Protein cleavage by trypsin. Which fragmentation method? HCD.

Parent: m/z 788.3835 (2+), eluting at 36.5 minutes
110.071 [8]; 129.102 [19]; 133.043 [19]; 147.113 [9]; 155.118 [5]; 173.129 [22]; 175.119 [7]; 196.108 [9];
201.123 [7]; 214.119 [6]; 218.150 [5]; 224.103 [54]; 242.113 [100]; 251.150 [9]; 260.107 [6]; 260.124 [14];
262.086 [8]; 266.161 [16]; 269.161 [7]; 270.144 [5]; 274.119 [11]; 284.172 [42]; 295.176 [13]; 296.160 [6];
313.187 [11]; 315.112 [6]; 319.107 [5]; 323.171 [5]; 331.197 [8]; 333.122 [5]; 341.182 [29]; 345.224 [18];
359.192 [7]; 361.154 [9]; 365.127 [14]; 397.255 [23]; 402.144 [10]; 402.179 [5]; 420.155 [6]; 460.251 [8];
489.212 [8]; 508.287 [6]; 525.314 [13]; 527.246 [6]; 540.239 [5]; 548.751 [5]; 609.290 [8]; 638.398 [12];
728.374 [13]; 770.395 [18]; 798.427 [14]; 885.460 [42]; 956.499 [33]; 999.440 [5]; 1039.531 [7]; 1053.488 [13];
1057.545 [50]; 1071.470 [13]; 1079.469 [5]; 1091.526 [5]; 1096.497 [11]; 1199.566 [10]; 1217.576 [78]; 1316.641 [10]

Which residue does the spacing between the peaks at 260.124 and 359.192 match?
Gap: 99.068 | Match: valine (V) | Residue mass: 99.068

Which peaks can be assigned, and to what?
mz,ion
242.113,b3-H2O
1217.576,y10
1057.545,y9
885.460,y7
284.172,y2
956.499,y8
341.182,b4-H2O
397.255,y3
173.129,int(TV-CO)
133.043,immonium C(cam)
129.102,y1-H2O
266.161,y2-H2O
798.427,y6
260.124,b3
525.314,y4
638.398,y5
274.119,int(C(cam)L)
1316.641,y11
1199.566,y10-H2O
147.113,y1
251.150,int(LH)
361.154,int(TVC(cam))
609.290,y10^2
331.197,a4
489.212,int(SC(cam)LQ)
262.086,int(C(cam)T)
110.071,immonium H
201.123,int(TV)
1039.531,y9-H2O
359.192,b4
315.112,int(C(cam)TA-H2O)
420.155,int(C(cam)TAS)
508.287,y4-NH3
260.107,int(VC(cam))
333.122,int(C(cam)TA)
402.179,int(C(cam)LQ)
319.107,int(ASC(cam))

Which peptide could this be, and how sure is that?
GTTVC(cam)TASC(cam)LQLHK, probability 99%

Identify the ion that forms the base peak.
m/z 242.113 represents b3-H2O, namely the first 3 residues (GTT), charge 1+ after loss of water.